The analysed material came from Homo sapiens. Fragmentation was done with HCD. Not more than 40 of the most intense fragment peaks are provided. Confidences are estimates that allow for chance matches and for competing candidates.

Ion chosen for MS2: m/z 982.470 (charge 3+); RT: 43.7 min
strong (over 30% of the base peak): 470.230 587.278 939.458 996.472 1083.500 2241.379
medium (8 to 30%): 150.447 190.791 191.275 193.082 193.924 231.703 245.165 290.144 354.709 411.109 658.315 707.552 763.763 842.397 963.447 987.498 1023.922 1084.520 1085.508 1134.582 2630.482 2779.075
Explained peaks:
  1083.500 y11+
  939.458 y9+
  470.230 y9++
  996.472 y10+
  587.278 y5+
  987.498 b9+
  842.397 y8+
  1134.582 b10+
  658.315 y6+
  290.144 y2+
Match: EINKNVMSAFGLTDDQVSGPPSAPAEDR - fairly confident
PTMs: none; Formula: C124H197N35O46S; Monoisotopic mass: 2944.3873 Da; Share of listed intensity explained: 65%; From protein: Protein TFG (TFG, Q92734); Precursor neutral mass: 2944.388 Da; Stretches of unproven order: E1-A9, G11-V17, P21-S22, P24-E26, D27-R28